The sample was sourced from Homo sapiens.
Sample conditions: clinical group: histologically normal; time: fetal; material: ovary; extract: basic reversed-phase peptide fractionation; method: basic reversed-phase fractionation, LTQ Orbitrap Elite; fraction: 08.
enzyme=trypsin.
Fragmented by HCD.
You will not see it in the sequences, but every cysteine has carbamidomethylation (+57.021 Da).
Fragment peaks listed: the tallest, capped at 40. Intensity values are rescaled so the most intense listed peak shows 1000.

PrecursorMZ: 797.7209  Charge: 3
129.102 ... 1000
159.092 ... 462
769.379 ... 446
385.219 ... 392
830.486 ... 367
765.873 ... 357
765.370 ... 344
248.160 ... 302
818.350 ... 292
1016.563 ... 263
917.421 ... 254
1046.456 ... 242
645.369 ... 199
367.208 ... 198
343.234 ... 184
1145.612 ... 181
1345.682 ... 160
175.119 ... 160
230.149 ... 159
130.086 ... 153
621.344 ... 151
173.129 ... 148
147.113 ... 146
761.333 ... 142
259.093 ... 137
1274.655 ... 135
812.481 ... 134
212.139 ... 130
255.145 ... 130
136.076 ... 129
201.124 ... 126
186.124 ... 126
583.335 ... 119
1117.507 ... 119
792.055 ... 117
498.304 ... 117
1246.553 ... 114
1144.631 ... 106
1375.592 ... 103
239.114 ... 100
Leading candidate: KTTGEEN[+0.9840]GVEAEEWGKFLHTK, probability 99%
Chemical formula: C105H159N27O37; Calculated mass: 2390.1390 Da; Precursor mass error: +0.8 ppm; Intensity explained: 72%; Observed mass: 2390.141 Da
Peaks accounted for: 147.113 [y1], 248.160 [y2], 385.219 [y3], 498.304 [y4], 645.369 [y5], 830.486 [y7], 1016.563 [y8], 1145.612 [y9], 1274.655 [y10], 1345.682 [y11], 230.149 [b2], 761.333 [b7], 818.350 [b8], 917.421 [b9], 1046.456 [b10], 1117.507 [b11], 1246.553 [b12], 1375.592 [b13], 129.102 [y1-H2O], 130.086 [y1-NH3], 367.208 [y3-H2O], 812.481 [y7-H2O], 212.139 [b2-H2O], 792.055 [precursor-NH3 3+], 186.124 [internal GK], 239.114 [internal HT], 259.093 [internal EE], 159.092 [immonium W]